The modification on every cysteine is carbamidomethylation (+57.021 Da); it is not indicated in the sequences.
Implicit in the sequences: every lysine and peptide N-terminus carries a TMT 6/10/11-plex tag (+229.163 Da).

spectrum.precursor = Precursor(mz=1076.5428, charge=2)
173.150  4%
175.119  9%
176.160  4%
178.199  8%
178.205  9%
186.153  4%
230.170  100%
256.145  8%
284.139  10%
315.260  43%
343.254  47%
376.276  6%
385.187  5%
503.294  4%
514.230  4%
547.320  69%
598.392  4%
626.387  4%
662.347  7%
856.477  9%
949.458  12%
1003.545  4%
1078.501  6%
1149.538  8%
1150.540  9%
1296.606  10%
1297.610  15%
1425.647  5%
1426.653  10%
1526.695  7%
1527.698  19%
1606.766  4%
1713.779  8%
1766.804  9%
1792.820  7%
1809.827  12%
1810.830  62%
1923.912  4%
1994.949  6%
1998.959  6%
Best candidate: LPWTEFAESAEDGLTTR (0.99)
Chemical formula: C93[13C]4H147N22[15N]O32; Theoretical neutral mass: 2151.0687 Da; Mass error: +1.1 ppm; Matched intensity: 70%; Cleavages seen: 10 of 16; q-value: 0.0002; Protein: Beta-ureidopropionase (Upb1, Q8VC97); Observed mass: 2151.071 Da; Stretches of unproven order: P2-W3, S9-E11, G13-T16
Assigned peaks: y(1)+ at 175.12, intact tag at 230.17, internal PW-CO at 256.15, internal PW at 284.14, a(1)+ at 315.26, b(1)+ at 343.25, internal PWT at 385.19, internal PWTE at 514.23, y(5)+ at 547.32, a(3)+ at 598.39, b(3)+ at 626.39, y(6)+ at 662.35, b(5)+ at 856.48, y(9)+ at 949.46, b(6)+ at 1003.55, y(10)+ at 1078.50, y(11)+ at 1149.54, y(11)+ iso1 at 1150.54, y(12)+ at 1296.61, y(12)+ iso1 at 1297.61, y(13)+ at 1425.65, y(14)+ at 1526.70, y(16)+ at 1809.83

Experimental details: The sample analysed here came from Mus musculus. Conditions of this sample: run type: fraction series; material: liver; genotype: Hlcs floxed; time: 24 h fasted; tmt mix: eGFP-injected control and iCre-injected Hlcs liver knockout; fraction: 4. Peptides were generated by digestion with trypsin. Spectra were acquired by HCD fragmentation; the instrument was Orbitrap Fusion Lumos.